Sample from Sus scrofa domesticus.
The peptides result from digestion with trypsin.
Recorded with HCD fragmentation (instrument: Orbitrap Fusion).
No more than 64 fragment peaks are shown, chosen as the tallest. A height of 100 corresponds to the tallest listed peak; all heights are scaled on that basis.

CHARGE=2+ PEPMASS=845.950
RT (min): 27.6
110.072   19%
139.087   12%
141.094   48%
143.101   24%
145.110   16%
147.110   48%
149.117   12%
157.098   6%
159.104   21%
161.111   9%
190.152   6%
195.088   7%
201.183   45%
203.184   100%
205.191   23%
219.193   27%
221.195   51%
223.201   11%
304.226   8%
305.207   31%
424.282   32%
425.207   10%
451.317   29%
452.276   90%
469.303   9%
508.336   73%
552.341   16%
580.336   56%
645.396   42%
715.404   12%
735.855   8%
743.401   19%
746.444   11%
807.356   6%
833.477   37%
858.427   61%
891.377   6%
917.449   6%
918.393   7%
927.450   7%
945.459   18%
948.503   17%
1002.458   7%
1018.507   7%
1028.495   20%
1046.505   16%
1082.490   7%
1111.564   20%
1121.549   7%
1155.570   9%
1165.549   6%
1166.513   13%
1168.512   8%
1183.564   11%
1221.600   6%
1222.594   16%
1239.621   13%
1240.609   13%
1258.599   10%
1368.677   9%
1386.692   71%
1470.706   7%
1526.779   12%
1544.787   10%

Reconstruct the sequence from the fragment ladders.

For the precursor at m/z 845.950 in charge state 2+, the neutral mass is 1689.885 Da.

y ladder, read from the C-terminal end, beginning with water plus a proton (19.018):
y1 451.317: +432.299 = K(+304.21)
y2 508.336: +57.019 = G
y3 645.396: +137.060 = H
y4 746.444: +101.048 = T
y5 833.477: +87.033 = S
y6 948.503: +115.026 = D
y7 1111.564: +163.061 = Y
y8 1239.621: +128.057 = Q
Last y -> MH+ (whole peptide): 451.27 = F with the terminal +304.21

The b-ion series, read from the N-terminus, with a start of 1.007 (one proton):
b1 452.276: +451.269 = F with the terminal +304.21
b2 580.336: +128.060 = Q
b3 743.401: +163.065 = Y
b4 858.427: +115.026 = D
b5 945.459: +87.032 = S
b6 1046.505: +101.046 = T
b7 1183.564: +137.059 = H
What remains between the final b ion and the whole peptide (MH+, less water)? 489.32 = a mass that would fit G + K(+304.21)

Record: peptide (+304.21)-FQYDSTHGK(+304.21), matched; mass 1689.894 Da, calculated.

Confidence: 0.99
Ion assignments: 110.072 [imm. H]; 195.088 [internal-HG]; 424.282 [a1]; 451.317 [y1]; 452.276 [b1]; 508.336 [y2]; 552.341 [a2]; 580.336 [b2]; 645.396 [y3]; 715.404 [a3]; 743.401 [b3]; 746.444 [y4]; 833.477 [y5]; 858.427 [b4]; 927.450 [b5-H2O]; 945.459 [b5]; 948.503 [y6]; 1018.507 [a6]; 1028.495 [b6-H2O]; 1046.505 [b6]; 1111.564 [y7]; 1155.570 [a7]; 1165.549 [b7-H2O]; 1183.564 [b7]; 1239.621 [y8]